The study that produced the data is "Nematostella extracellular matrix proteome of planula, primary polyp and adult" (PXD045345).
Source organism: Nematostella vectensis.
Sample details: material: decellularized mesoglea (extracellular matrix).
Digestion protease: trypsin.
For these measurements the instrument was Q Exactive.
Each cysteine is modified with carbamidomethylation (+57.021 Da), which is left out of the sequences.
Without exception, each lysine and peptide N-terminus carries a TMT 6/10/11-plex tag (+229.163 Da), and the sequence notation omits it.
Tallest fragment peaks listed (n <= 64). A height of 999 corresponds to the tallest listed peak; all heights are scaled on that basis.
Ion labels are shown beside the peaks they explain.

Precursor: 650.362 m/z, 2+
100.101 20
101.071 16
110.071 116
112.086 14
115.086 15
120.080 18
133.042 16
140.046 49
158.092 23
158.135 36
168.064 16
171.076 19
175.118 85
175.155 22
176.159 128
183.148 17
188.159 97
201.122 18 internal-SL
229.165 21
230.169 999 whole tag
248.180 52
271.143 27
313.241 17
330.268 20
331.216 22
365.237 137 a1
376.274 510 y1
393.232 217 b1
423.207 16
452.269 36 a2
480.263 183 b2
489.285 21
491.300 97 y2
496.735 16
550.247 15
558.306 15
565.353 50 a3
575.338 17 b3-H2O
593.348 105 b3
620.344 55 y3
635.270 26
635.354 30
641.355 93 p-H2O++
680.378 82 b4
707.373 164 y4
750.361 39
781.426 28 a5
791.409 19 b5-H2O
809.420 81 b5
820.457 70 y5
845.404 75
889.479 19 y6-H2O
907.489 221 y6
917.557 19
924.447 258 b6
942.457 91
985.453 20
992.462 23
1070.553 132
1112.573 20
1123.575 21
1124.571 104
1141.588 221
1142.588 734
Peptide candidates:
  YSLSEDK (prob. 99%)
Modifications: only the fixed ones; Formula: C52[13C]8H96N10[15N]2O19; Monoisotopic mass: 1298.7124 Da; Cleavages seen: 6 of 6; Protein: Sema domain-containing protein (NEMVEDRAFT_v1g244107, A7SBD7); Residues: 1481-1487; Neutral mass: 1298.709 Da; Order taken from the database: none